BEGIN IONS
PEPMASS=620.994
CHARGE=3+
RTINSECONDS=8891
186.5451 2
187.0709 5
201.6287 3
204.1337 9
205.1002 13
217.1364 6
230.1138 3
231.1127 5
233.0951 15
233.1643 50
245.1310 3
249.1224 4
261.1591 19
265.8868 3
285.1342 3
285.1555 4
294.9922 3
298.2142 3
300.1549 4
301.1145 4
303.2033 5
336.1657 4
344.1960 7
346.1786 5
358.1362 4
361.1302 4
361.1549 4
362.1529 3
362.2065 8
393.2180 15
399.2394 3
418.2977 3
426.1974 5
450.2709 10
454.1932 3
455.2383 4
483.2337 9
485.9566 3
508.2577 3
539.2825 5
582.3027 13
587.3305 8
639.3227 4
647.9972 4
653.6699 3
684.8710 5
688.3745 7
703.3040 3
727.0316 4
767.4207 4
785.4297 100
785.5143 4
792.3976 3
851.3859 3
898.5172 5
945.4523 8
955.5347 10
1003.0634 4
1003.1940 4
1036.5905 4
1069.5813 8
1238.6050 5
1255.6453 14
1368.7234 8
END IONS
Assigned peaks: 204.1337 = y2, 303.2033 = y3, 450.2709 = y4, 587.3305 = y5, 688.3745 = y6, 785.4297 = y7, 393.2180 = y7 2+, 898.5172 = y8, 955.5347 = y9, 1069.5813 = y10, 1255.6453 = y12, 1368.7234 = y13, 684.8710 = y13 2+, 261.1591 = b2, 362.2065 = b3, 792.3976 = b7, 767.4207 = y7-H2O, 1238.6050 = y12-NH3, 344.1960 = b3-H2O, 945.4523 = b9-H2O, 233.1643 = a2, 187.0709 = GE internal, 205.1002 = TM-CO internal, 217.1364 = ML-CO internal, 231.1127 = FT-H2O internal, 233.0951 = TM internal, 245.1310 = ML internal, 249.1224 = FT internal, 285.1342 = HF internal, 285.1555 = NGI internal, 300.1549 = LGE internal, 301.1145 = GEN internal, 336.1657 = PTH internal, 346.1786 = TML internal, 358.1362 = GENG internal, 483.2337 = PTHF internal, 582.3027 = PTHFV internal, 639.3227 = PTHFVG internal
Hits: {"LFTMLGENGIPTHFVGK": "99%"}
Modifications: none | Bonds covered: 13 of 16 | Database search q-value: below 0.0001 | Protein: Phosphoribosylaminoimidazole-succinocarboxamide synthase (purC, Q8KDT4) | Protein's organism: Chlorobaculum tepidum | Order not shown by the fragments: L1-F2, G6-E7, G16-K17

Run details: The origin of the sample is Chlorobaculum tepidum TLS. Conditions of this sample: material: whole cell lysate; time: 40 hours post incubation. Cleaved with trypsin. Fragmentation method: HCD.